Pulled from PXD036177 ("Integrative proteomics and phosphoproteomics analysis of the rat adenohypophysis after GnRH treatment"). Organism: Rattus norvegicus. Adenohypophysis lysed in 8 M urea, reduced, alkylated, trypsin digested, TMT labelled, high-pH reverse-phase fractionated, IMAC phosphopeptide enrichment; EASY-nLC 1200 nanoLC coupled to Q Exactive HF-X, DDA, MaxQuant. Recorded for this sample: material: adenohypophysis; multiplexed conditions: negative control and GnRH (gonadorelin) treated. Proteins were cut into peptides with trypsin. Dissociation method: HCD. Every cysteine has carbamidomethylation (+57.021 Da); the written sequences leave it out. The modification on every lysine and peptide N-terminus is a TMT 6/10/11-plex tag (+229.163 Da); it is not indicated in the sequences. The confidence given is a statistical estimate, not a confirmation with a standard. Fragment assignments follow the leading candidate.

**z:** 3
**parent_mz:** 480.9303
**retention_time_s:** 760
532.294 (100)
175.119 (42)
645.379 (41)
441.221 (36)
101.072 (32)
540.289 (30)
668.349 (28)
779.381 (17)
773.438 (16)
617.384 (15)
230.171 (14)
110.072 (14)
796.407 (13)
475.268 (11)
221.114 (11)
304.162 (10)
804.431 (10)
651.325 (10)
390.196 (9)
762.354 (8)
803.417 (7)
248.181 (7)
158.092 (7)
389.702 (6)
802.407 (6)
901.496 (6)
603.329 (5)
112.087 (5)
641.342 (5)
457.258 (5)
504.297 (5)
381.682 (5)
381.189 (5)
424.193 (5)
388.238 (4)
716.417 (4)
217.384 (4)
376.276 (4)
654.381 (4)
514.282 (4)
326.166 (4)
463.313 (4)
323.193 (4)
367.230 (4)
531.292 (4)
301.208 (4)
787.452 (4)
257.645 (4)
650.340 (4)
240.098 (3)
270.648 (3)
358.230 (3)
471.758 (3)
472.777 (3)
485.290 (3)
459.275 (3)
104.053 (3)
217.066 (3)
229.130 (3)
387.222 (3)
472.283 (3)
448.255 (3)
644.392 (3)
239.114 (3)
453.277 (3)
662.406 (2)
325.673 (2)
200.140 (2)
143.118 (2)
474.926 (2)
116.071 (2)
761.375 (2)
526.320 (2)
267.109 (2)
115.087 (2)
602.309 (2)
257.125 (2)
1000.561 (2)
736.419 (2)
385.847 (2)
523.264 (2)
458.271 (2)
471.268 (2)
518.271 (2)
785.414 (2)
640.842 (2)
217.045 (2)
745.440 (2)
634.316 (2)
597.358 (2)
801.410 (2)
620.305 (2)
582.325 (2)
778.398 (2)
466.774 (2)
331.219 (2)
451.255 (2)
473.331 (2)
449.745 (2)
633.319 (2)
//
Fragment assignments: y1 +R at 175.119 | y2 +E at 304.162 | y3 +H at 441.221 | y3^2+ at 221.114 | y4 +V at 540.289 | y4^2+ at 270.648 | y5 +Q at 668.349 | y6 +Q at 796.407 | b1 +A at 301.208 | b2 +S at 388.238 | b3 +S at 475.268 | b4 +G at 532.294 | b5 +L at 645.379 | b6 +Q at 773.438 | b7 +Q at 901.496 | b8 +V at 1000.561 | y1-NH3 at 158.092 | y3-NH3 at 424.193 | y4-NH3 at 523.264 | y5-H2O at 650.340 | y5-NH3 at 651.325 | y5-H2O^2+ at 325.673 | y5-NH3^2+ at 326.166 | y6-H2O at 778.398 | y6-NH3 at 779.381 | y6-H2O^2+ at 389.702 | y6-NH3^2+ at 390.196 | y9-H2O^2+ at 518.271 | b3-H2O at 457.258 | b4-H2O at 514.282 | a4 at 504.297 | a5 at 617.384 | a6 at 745.440 | precursor-H2O^3+ at 474.926 | int QQ-CO at 229.130 | int HE-CO at 239.114 | int QQ at 257.125 | int HE at 267.109 | Imm-Q at 101.072 | Imm-H at 110.072 | Imm-R-NH3 at 112.087 | cleaved tag at 230.171
Rank 1: ASSGLQQVHER
Chance of being right: 99%
Modifications: only the fixed ones; Bonds covered: 10 of 10; Source protein: Transmembrane protein 234 (Tmem234, M0R8F2); Location: 28-38; Species: Rattus norvegicus; Residues whose order the peaks leave open: none